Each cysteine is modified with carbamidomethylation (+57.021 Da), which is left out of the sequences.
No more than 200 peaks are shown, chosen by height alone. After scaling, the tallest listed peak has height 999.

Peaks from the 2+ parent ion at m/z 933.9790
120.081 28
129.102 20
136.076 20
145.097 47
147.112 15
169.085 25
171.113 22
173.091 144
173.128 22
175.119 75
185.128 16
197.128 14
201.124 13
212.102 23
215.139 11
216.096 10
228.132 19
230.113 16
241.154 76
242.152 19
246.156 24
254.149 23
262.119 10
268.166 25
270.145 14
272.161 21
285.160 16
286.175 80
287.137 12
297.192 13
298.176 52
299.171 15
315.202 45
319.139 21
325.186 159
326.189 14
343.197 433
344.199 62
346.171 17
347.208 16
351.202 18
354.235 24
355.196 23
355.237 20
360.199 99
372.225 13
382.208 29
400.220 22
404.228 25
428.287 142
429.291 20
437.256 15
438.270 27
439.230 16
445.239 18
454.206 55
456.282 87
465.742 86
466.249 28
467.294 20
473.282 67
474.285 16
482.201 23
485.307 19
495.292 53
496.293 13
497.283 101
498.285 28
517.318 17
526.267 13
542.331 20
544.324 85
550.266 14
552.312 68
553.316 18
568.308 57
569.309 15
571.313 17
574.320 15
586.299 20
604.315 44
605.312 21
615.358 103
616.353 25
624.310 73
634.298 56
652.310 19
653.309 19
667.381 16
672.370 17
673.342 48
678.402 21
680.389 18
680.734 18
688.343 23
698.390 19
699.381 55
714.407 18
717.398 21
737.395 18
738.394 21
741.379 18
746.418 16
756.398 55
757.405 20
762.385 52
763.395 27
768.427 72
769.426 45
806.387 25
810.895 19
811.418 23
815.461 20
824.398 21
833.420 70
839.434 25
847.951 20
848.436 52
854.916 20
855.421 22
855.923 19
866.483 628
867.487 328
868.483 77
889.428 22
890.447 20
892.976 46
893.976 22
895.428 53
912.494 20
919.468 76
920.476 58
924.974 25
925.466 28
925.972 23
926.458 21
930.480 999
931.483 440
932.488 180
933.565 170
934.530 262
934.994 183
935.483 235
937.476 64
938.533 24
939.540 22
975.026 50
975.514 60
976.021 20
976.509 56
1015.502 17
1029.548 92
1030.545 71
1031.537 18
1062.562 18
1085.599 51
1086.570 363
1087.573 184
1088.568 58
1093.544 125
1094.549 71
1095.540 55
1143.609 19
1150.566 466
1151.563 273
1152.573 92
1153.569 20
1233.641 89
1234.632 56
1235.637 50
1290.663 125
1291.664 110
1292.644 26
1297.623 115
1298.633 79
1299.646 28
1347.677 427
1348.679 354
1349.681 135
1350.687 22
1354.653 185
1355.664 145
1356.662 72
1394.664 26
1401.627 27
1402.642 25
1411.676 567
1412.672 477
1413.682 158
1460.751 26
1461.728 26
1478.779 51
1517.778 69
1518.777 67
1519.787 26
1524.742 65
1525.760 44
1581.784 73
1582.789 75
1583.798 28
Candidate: TALGIGGFGYPAM[+15.9949]AAINAR
Estimated probability: 99%
Next best: nothing close
Modified residues: oxidation on M13
Mass error: -1.3 ppm
Backbone bonds with an ion: 17 of 18
Measured neutral mass: 1865.943 Da
Marked peaks: 175.119 (y1), 246.156 (y2), 360.199 (y3), 473.282 (y4), 544.324 (y5), 615.358 (y6), 762.385 (y7), 833.420 (y8), 930.480 (y9), 465.742 (y9(2+)), 1093.544 (y10), 1150.566 (y11), 1297.623 (y12), 1354.653 (y13), 1411.676 (y14), 1524.742 (y15), 1581.784 (y16), 173.091 (b2), 286.175 (b3), 343.197 (b4), 456.282 (b5), 717.398 (b8), 937.476 (b10), 1394.664 (b15), 698.390 (y7-CH4SO), 769.426 (y8-CH4SO), 866.483 (y9-CH4SO), 1029.548 (y10-CH4SO), 1086.570 (y11-CH4SO), 1233.641 (y12-CH4SO), 1290.663 (y13-CH4SO), 1347.677 (y14-CH4SO), 1517.778 (y16-CH4SO), 839.434 (y17-NH3(2+)), 268.166 (b3-H2O), 325.186 (b4-H2O), 438.270 (b5-H2O), 495.292 (b6-H2O), 552.312 (b7-H2O), 699.381 (b8-H2O), 756.398 (b9-H2O), 919.468 (b10-H2O), 145.097 (a2), 315.202 (a4), 428.287 (a5), 924.974 (parent-H2O(2+)), 171.113 (LG internal), 185.128 (AL internal), 228.132 (IN internal), 242.152 (ALG internal), 262.119 (GGF internal), 299.171 (AIN internal), 319.139 (GGFG internal), 120.081 (Imm-F), 136.076 (Imm-Y), 326.189 (b4-H2O M+1), 344.199 (b4 M+1), 429.291 (a5 M+1), 474.285 (y4 M+1), 496.293 (b6-H2O M+1), 553.316 (b7-H2O M+1), 757.405 (b9-H2O M+1), 763.395 (y7 M+1), 867.487 (y9-CH4SO M+1), 868.483 (y9-CH4SO M+2), 920.476 (b10-H2O M+1), 931.483 (y9 M+1), 932.488 (y9 M+2), 1030.545 (y10-CH4SO M+1), 1087.573 (y11-CH4SO M+1), 1088.568 (y11-CH4SO M+2), 1094.549 (y10 M+1), 1151.563 (y11 M+1), 1152.573 (y11 M+2), 1153.569 (y11 M+3), 1291.664 (y13-CH4SO M+1), 1298.633 (y12 M+1), 1299.646 (y12 M+2), 1348.679 (y14-CH4SO M+1), 1349.681 (y14-CH4SO M+2), 1350.687 (y14-CH4SO M+3), 1355.664 (y13 M+1), 1356.662 (y13 M+2), 1412.672 (y14 M+1), 1413.682 (y14 M+2), 1518.777 (y16-CH4SO M+1), 1519.787 (y16-CH4SO M+2), 1582.789 (y16 M+1), 1583.798 (y16 M+2)

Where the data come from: The sample derives from Homo sapiens. Recorded for this sample: run type: fraction series; strain: HEK293; material: cells; fraction: 18. Peptides were fragmented with HCD.